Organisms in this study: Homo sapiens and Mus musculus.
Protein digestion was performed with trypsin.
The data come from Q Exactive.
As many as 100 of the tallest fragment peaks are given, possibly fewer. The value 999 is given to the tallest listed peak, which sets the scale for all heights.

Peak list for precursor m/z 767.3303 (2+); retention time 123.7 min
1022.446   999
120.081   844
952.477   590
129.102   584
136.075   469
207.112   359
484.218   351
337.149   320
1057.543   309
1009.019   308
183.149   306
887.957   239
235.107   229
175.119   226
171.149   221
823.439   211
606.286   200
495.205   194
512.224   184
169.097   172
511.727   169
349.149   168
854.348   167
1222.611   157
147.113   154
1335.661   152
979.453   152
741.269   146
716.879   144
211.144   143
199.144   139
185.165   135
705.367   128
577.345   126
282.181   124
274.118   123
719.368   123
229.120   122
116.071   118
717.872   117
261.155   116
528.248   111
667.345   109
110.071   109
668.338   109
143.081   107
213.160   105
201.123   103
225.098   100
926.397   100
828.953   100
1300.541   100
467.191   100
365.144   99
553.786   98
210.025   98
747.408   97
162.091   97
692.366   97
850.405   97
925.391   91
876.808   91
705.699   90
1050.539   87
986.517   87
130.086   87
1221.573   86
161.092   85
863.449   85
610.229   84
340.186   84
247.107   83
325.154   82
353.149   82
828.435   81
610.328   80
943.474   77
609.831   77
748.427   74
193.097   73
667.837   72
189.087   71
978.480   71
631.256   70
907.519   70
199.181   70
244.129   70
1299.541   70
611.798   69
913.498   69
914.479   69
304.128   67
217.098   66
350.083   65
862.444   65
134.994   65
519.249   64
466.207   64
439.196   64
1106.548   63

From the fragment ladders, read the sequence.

The neutral mass is 1532.646 Da for the 2+ precursor at m/z 767.3303.

y-ion series, C-terminus onward, starting at 19.018 (water plus a proton):
y1 147.113: +128.095 = K
y2 261.155: +114.042 = N
y4 495.205: +234.050 = a gap (could be M(+15.99) + S, in either order)
y5 610.229: +115.024 = D
y6 741.269: +131.040 = M
y7 854.348: +113.079 = L/I
y8 925.391: +71.043 = A
y9 1022.446: +97.055 = P
y ion 1299.541: +277.095 = a gap (could be N + Y, in either order)
Between the last y ion and the whole peptide (MH+): 234.11 = a gap (could be A + Y, or F + S, or H + P, in either order)

b series | from N-terminus | start H+ (1.007):
b2 235.107: +234.100 = a gap (could be A + Y, or F + S, or H + P, in either order)
b ion 349.149: +114.042 = tentatively N, or G + G

Given the precursor mass, the b ion at 349.149 and the y ion at 1022.446 break bonds that are 163.07 apart: Y

Together the steps give (234.100 Da)(114.042 Da)YPALMD(234.050 Da)NK, with each open stretch written as its mass. L stands for leucine or isoleucine, which have the same mass.

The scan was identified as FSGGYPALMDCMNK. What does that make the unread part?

Gap 234.100 -> FS (234.100)
Gap 114.042 -> GG (114.043)
Gap 234.050 -> CM (234.050)
Peptide mass: 1532.646 Da (calculated).

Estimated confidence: 0.99
Peak assignments:
120.081 F immonium
129.102 y1-H2O
130.086 y1-NH3
136.075 Y immonium
147.113 y1
207.112 a2
217.098 b2-H2O
235.107 b2
244.129 y2-NH3
261.155 y2
274.118 b3-H2O
282.181 PAL internal
349.149 b4
350.083 MDC internal
365.144 SGGY internal
495.205 y4
511.727 y9++
512.224 y9++ iso1
528.248 PALMD internal
610.229 y5
631.256 PALMDC internal
741.269 y6
854.348 y7
925.391 y8
926.397 y8 iso1
1022.446 y9
1299.541 y12
1300.541 y12 iso1